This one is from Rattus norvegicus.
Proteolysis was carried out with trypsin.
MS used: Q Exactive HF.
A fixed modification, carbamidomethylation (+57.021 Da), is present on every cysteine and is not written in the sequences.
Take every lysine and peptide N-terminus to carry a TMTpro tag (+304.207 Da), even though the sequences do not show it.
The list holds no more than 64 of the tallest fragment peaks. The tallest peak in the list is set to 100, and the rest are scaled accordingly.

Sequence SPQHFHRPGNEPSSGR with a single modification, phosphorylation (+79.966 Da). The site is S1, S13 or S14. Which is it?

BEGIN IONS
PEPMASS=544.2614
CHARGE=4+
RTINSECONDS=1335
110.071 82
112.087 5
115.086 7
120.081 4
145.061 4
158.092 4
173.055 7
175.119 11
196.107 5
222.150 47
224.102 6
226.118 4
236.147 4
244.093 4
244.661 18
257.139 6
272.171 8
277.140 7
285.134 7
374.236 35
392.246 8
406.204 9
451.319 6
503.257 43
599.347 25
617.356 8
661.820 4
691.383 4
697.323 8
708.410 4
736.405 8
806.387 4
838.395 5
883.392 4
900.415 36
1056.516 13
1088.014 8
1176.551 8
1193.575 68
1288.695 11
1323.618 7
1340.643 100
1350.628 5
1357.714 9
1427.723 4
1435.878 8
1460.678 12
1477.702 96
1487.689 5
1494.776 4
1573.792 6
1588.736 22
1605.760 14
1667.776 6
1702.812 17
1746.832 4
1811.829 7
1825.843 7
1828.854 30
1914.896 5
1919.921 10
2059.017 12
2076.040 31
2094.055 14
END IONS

ion(s): y11 at 1193.575, y12 at 1340.643 and y13 at 1477.702 | fits: S1 | does not fit: S13. There is a fit between y11 at 1193.575, y12 at 1340.643 and y13 at 1477.702 and S1, and none between y11 at 1193.575, y12 at 1340.643 and y13 at 1477.702 and S14. It sits on S1: S[Phospho]PQHFHRPGNEPSSGR.

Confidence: very strong, 99%
Peak assignments: 110.071 imm H, 112.087 imm R-NH3, 120.081 imm F, 145.061 internal-SG, 158.092 y1-NH3, 175.119 y1, 226.118 internal-PQ, 244.093 internal-NE, 257.139 internal-HF-CO, 285.134 internal-HF, 406.204 y4, 503.257 y5, 599.347 b3-H3PO4, 661.820 y12-H2O²⁺, 697.323 b3, 736.405 b4-H3PO4, 883.392 y9-NH3, 900.415 y9, 1056.516 y10, 1176.551 y11-NH3, 1193.575 y11, 1323.618 y12-NH3, 1340.643 y12, 1460.678 y13-NH3, 1477.702 y13, 1573.792 b11-H3PO4, 1588.736 y14-NH3, 1605.760 y14, 1702.812 y15